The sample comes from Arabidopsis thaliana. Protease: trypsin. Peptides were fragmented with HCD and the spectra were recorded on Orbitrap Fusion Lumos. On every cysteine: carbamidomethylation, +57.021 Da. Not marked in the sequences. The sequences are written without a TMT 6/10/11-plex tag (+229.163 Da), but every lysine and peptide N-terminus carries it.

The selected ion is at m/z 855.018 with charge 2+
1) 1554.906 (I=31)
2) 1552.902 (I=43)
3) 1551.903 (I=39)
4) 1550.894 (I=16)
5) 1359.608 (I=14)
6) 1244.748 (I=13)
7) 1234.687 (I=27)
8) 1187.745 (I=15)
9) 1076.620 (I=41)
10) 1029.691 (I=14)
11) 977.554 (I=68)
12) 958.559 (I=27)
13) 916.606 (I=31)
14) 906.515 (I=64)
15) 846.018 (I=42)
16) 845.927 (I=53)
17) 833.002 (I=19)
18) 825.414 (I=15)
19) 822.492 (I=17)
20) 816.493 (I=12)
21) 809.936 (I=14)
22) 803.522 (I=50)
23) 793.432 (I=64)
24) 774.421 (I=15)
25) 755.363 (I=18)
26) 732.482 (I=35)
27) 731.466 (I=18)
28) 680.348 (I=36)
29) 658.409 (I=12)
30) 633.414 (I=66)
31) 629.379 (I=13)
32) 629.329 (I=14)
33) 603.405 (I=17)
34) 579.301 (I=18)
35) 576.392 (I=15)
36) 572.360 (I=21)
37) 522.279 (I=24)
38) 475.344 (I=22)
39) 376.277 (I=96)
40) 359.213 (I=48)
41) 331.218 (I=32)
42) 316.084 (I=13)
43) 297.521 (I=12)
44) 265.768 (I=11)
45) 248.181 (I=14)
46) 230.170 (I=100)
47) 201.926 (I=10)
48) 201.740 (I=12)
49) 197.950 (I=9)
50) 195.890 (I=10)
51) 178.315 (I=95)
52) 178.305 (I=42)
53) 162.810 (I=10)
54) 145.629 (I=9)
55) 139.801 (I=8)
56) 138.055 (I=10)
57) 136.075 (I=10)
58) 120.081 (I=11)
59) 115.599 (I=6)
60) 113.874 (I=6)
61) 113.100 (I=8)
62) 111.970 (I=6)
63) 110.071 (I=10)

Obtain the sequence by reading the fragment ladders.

The 2+ precursor at m/z 855.018 corresponds to a neutral mass of 1708.021 Da.

We read the y series from the C-terminus, starting from water plus a proton (19.018):
y1 376.277: +357.259 = K(+229.16)
y2 475.344: +99.067 = V
y3 576.392: +101.048 = T
y4 633.414: +57.022 = G
y5 732.482: +99.068 = V
y6 803.522: +71.040 = A
y7 916.606: +113.084 = L/I
y8 1029.691: +113.085 = L/I
Interval from the last y ion to the full peptide (MH+): 679.34 = an unread stretch

From a start of one proton (1.007), the b ions read from the N-terminal end:
b1 359.213: +358.206 = E with the terminal +229.16
b2 522.279: +163.066 = Y
b3 579.301: +57.022 = G
b4 680.348: +101.047 = T
b5 793.432: +113.084 = L/I
b6 906.515: +113.083 = L/I
b7 977.554: +71.039 = A
b8 1076.620: +99.066 = V
b10 1234.687: +158.067 = tentatively A + S, or G + T, order unknown
What is left from the last b ion to MH+ less water: 456.33 = tentatively K(+229.16) + V, order unknown

The peptide EYGTLLAVGTVK is the match, with a theoretical mass of 1708.018 Da. These steps cannot tell L from I.

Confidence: high
Explained peaks: {"376.277": "y1", "475.344": "y2", "576.392": "y3", "633.414": "y4", "732.482": "y5", "803.522": "y6", "916.606": "y7", "1029.691": "y8", "359.213": "b1", "522.279": "b2", "579.301": "b3", "680.348": "b4", "793.432": "b5", "906.515": "b6", "977.554": "b7", "1076.620": "b8", "1234.687": "b10", "331.218": "a1", "846.018": "parent-H2O(2+)", "136.075": "immonium Y", "230.170": "whole tag"}